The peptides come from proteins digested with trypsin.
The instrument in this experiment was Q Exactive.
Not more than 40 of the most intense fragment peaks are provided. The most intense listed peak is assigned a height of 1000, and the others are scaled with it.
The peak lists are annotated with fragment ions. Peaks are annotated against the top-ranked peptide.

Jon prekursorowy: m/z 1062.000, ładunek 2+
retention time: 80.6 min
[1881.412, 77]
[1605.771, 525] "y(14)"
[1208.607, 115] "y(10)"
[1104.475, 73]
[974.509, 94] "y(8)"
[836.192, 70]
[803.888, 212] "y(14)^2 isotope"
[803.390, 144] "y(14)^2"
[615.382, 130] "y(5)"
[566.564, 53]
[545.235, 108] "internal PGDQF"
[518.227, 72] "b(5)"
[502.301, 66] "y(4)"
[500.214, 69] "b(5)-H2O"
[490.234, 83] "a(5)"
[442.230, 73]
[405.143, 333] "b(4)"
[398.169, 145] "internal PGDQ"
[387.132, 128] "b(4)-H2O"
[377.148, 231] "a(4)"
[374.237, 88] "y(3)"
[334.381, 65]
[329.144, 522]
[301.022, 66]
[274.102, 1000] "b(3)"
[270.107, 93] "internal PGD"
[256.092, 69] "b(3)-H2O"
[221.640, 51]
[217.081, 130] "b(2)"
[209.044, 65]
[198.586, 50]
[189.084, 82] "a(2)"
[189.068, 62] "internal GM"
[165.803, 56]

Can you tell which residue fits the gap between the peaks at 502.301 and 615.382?
The distance between the peaks is 113.081, which fits the residue mass of leucine or isoleucine (L/I), 113.084.

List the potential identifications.
SEGMIPGDQFSTEELQNLK (0.99)

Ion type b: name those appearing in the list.
b2, b3, b4 and b5.

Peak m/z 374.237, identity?
That's y(3) at m/z 374.237, in other words the last 3 residues (NLK), charge 1+.